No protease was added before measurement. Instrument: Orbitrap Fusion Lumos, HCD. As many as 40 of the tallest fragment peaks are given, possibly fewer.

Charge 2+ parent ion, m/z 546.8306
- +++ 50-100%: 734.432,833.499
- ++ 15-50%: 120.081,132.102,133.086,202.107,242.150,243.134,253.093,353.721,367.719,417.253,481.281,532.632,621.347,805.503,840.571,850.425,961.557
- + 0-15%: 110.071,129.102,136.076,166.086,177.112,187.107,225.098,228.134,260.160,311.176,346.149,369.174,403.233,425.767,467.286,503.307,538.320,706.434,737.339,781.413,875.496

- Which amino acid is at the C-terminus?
  It is leucine or isoleucine (L/I).

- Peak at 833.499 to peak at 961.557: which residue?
  They sit 128.058 apart, and that matches glutamine (Q) (residue mass 128.059).

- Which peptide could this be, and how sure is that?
  DHIRVIVQL
ID confidence: 99%
Could also be: none

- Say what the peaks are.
  immonium H (110.071), y1 (132.102), a2 (225.098), VQ internal (228.134), y2-H2O (242.150), y2-NH3 (243.134), b2 (253.093), y2 (260.160), b5^2 (311.176), b6^2 (367.719), b7^2 (417.253), b8^2 (481.281), precursor-NH3^2 (538.320), b5 (621.347), a6 (706.434), b6 (734.432), a7 (805.503), b7 (833.499), y7 (840.571), b8 (961.557)

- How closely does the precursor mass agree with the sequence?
  Theory gives m/z 546.8298; the error is then +1.4 ppm.

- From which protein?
  Protein zer-1 homolog (ZER1, Q7Z7L7), residues 237 to 245.

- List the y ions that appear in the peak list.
  y1, y2 and y7.

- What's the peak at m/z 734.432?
  The m/z 734.432 peak is b6, meaning the first 6 residues (DHIRVI), charge 1+.